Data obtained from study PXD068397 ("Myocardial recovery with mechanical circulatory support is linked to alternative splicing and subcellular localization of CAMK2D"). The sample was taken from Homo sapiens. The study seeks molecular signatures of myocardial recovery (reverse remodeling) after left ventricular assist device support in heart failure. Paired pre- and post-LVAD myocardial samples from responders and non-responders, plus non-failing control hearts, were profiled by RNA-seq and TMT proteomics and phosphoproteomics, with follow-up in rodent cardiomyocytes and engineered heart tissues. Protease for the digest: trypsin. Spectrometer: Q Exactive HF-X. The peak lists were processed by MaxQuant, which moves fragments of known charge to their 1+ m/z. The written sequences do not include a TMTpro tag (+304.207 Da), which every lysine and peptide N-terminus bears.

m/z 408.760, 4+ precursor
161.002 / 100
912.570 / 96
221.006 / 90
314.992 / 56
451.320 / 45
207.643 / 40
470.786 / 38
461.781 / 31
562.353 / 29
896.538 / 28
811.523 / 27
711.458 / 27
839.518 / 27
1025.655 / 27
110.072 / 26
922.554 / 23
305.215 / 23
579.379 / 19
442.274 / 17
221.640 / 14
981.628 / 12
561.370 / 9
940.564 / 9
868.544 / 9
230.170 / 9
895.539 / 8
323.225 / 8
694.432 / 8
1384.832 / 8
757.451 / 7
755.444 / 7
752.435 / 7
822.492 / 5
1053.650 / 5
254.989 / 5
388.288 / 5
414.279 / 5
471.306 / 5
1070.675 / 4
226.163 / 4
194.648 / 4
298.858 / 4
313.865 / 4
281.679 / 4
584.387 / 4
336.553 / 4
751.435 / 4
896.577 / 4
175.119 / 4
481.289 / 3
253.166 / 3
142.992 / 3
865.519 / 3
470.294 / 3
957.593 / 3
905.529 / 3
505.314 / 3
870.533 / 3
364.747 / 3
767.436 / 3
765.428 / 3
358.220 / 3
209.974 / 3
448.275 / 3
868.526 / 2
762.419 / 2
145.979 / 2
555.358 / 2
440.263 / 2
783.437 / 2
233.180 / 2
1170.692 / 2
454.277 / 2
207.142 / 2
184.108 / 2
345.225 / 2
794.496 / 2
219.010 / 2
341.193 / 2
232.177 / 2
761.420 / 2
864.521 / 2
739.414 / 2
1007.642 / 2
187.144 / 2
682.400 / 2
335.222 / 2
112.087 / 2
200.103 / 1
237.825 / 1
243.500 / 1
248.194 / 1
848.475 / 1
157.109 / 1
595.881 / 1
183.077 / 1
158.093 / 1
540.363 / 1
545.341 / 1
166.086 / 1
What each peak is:
  912.570 a_5
  451.320 y_1
  470.786 b_5++
  461.781 b_5-H2O++
  562.353 y_2-NH3
  811.523 a_4
  711.458 b_3
  839.518 b_4
  1025.655 a_6
  110.072 imm H
  922.554 b_5-H2O
  305.215 cleaved tag
  579.379 y_2
  442.274 b_1
  221.640 b_1++
  561.370 y_2-H2O
  940.564 b_5
  694.432 b_3-NH3
  822.492 b_4-NH3
  1053.650 b_6
  414.279 a_1
  226.163 y_1++
  281.679 y_2-NH3++
  555.358 b_2
  112.087 imm R-NH3
  237.825 b_3+++
  595.881 y_7++
Leading candidate: HLRQTIQK
Reliability: 0.99
Modified residues: only the fixed ones
Elemental formula: C60[13C]14H128N18[15N]4O18
Theoretical neutral mass: 1631.0128 Da
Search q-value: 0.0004
Taxon: Homo sapiens
Residues whose order the peaks leave open: none